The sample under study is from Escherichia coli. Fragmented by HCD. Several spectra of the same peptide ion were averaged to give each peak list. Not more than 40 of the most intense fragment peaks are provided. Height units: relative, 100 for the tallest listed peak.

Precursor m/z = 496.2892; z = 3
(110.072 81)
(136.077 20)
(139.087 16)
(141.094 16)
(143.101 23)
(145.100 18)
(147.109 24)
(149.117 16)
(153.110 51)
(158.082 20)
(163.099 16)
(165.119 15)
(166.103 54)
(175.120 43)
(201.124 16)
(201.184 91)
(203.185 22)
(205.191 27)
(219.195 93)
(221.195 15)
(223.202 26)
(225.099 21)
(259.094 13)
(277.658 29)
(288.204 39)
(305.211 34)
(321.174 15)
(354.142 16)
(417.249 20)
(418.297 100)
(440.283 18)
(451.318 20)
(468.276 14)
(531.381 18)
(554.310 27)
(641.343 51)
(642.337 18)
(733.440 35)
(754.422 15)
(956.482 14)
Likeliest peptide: [iTRAQ8plex]-LLSDISHELR (confidence 99%)
PTMs: an iTRAQ 8-plex tag on the N-terminus
Molecular formula: C58[13C]7H111N18[15N]O20
Monoisotopic mass: 1485.8458 Da
Protein match: Sensor histidine kinase CpxA (cpxA, P0AE82)
Residues the ladder does not order: S3-D4
What each peak is:
  418.297 b1
  110.072 imm(H)
  641.343 y5
  175.120 y1
  288.204 y2
  733.440 b4
  305.211 tag ion
  277.658 y4++
  554.310 y4
  225.099 internal-SH
  417.249 y3
  531.381 b2
  642.337 y5 M+1
  201.124 internal-LS
  354.142 internal-SHE
  321.174 y5++
  754.422 y6
  956.482 y8